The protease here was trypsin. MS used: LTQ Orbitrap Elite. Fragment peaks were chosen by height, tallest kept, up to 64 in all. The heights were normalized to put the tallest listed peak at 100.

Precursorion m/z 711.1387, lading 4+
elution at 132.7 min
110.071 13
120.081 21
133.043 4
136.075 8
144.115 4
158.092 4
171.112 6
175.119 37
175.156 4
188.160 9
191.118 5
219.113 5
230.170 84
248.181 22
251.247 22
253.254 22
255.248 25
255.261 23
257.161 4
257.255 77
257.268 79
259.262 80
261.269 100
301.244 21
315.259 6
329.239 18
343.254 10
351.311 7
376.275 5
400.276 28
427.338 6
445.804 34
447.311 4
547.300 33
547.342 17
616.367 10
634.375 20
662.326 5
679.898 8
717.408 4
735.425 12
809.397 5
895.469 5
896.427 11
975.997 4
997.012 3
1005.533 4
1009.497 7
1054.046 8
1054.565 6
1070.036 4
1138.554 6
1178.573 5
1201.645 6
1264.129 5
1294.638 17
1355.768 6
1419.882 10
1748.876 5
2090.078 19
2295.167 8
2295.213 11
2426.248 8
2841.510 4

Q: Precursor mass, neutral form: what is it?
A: The value is 2840.526 Da, the product of (m/z − 1.00728) and 4.

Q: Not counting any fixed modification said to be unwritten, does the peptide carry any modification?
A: Yes. Mods: a TMT 6/10/11-plex tag on the N-terminus, a TMT 6/10/11-plex tag on K9 and carbamidomethylation on C18.

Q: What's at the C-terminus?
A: Arginine, R.

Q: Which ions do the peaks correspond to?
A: 175.119 [y1] | 547.300 [y4] | 662.326 [y5] | 809.397 [y6] | 896.427 [y7] | 1138.554 [y9] | 1294.638 [y10] | 1005.533 [y15 2+] | 1054.046 [y16 2+] | 329.239 [b1] | 400.276 [b2] | 547.342 [b3] | 634.375 [b4] | 735.425 [b5] | 2295.213 [b17] | 158.092 [y1-NH3] | 257.161 [y2-NH3] | 997.012 [y15-NH3 2+] | 2090.078 [y16-NH3] | 616.367 [b4-H2O] | 717.408 [b5-H2O] | 301.244 [a1] | 2841.510 [precursor] | 120.081 [immonium F] | 133.043 [immonium C(cam)] | 230.170 [whole tag]

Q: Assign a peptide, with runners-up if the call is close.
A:
  (tmt)-VAFSTPGSK(tmt)VDRELSFDC(cam)LVR	secure

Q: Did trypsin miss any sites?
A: After K9 and R12; 2 in total.

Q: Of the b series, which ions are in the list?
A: b1, b2, b3, b4, b5 and b17.

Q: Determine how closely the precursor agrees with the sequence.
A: That is an error of -0.1 ppm, since the calculated m/z is 711.1388.